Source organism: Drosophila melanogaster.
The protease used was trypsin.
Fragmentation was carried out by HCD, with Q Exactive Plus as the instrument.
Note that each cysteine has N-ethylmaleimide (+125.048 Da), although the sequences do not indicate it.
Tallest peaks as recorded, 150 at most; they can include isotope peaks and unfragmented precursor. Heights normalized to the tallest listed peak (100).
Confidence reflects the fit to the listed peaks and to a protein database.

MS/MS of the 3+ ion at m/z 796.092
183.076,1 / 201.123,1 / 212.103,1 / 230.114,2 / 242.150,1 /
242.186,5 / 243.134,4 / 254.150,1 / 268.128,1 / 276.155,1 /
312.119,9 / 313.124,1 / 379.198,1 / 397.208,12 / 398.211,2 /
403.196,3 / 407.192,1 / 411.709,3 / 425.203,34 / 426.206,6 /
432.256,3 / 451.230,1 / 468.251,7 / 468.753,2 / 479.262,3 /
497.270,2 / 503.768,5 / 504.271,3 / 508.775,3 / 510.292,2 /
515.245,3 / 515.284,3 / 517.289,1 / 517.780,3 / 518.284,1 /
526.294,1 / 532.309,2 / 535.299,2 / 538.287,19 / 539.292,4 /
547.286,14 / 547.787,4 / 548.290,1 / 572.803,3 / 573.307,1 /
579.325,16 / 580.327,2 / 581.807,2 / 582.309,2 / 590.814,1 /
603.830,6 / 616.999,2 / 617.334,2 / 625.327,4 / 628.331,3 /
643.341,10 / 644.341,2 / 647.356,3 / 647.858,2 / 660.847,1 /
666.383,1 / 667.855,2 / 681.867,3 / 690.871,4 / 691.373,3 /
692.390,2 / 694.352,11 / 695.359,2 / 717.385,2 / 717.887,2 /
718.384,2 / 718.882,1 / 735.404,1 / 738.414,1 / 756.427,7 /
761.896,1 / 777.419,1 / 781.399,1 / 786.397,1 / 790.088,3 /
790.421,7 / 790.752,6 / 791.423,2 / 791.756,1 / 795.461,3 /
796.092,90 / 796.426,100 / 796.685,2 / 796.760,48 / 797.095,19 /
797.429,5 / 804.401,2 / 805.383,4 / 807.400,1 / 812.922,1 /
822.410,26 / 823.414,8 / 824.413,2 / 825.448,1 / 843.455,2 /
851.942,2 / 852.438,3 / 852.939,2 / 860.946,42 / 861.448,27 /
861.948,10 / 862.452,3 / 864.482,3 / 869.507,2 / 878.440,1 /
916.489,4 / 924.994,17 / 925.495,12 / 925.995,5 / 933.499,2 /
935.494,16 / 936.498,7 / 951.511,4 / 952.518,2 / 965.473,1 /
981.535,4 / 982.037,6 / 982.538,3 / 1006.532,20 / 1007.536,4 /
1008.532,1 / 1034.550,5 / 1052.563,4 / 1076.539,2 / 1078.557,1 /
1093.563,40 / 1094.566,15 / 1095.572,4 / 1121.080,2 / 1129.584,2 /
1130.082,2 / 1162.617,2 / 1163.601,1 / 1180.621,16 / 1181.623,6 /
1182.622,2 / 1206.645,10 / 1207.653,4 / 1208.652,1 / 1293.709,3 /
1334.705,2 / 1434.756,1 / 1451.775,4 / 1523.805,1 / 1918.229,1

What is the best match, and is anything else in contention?
(pyro)-QAELLKPTSTQISAIQDFREK (high)

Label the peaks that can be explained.
b2: 183.076
int. IS: 201.123
int. TQ-H2O: 212.103
int. TQ: 230.114
int. QI: 242.150
int. LK: 242.186
int. EL: 243.134
y2: 276.155
b3: 312.119
b3 iso1: 313.124
a4: 397.208
a4 iso1: 398.211
y6-NH3²⁺: 403.196
b4-H2O: 407.192
y6²⁺: 411.709
b4: 425.203
b4 iso1: 426.206
y3: 432.256
y7²⁺: 468.251
y7²⁺ iso1: 468.753
y8²⁺: 503.768
y8²⁺ iso1: 504.271
a5: 510.292
int. PTSTQ: 515.245
b10-H2O²⁺: 517.780
b10-H2O²⁺ iso1: 518.284
b5: 538.287
b5 iso1: 539.292
y9²⁺: 547.286
y9²⁺ iso1: 547.787
y9²⁺ iso2: 548.290
y4: 579.325
y4 iso1: 580.327
b11-H2O²⁺: 581.807
b11-H2O²⁺ iso1: 582.309
b11²⁺: 590.814
y10²⁺: 603.830
int. PTSTQI: 628.331
b12²⁺: 647.356
b12²⁺ iso1: 647.858
b6: 666.383
y11²⁺: 667.855
b13-H2O²⁺: 681.867
b13²⁺: 690.871
b13²⁺ iso1: 691.373
y18³⁺: 692.390
y5: 694.352
y5 iso1: 695.359
b14-H2O²⁺: 717.385
b14-H2O²⁺ iso1: 717.887
b14-H2O²⁺ iso2: 718.384
b14-H2O²⁺ iso3: 718.882
y19³⁺: 735.404
y13²⁺: 761.896
prec-H2O³⁺: 790.088
prec-NH3³⁺: 790.421
prec-NH3³⁺ iso1: 790.752
prec³⁺: 796.092
prec³⁺ iso1: 796.426
prec³⁺ iso2: 796.760
prec³⁺ iso3: 797.095
y6-H2O: 804.401
y6-NH3: 805.383
y6: 822.410
y6 iso1: 823.414
y6 iso2: 824.413
y15-H2O²⁺: 851.942
y15-NH3²⁺: 852.438
y15-NH3²⁺ iso1: 852.939
y15²⁺: 860.946
y15²⁺ iso1: 861.448
y15²⁺ iso2: 861.948
y15²⁺ iso3: 862.452
b8: 864.482
y16-NH3²⁺: 916.489
y16²⁺: 924.994
y16²⁺ iso1: 925.495
y16²⁺ iso2: 925.995
b9-H2O: 933.499
y7: 935.494
y7 iso1: 936.498
b9: 951.511
b9 iso1: 952.518
y17²⁺: 981.535
y17²⁺ iso1: 982.037
y17²⁺ iso2: 982.538
y8: 1006.532
y8 iso1: 1007.536
y8 iso2: 1008.532
b10-H2O: 1034.550
b10: 1052.563
y9-NH3: 1076.539
y9: 1093.563
y9 iso1: 1094.566
y9 iso2: 1095.572
b11-H2O: 1162.617
b11-NH3: 1163.601
b11: 1180.621
b11 iso1: 1181.623
b11 iso2: 1182.622
y10: 1206.645
y10 iso1: 1207.653
y10 iso2: 1208.652
b12: 1293.709
y11: 1334.705
b14-NH3: 1434.756
b14: 1451.775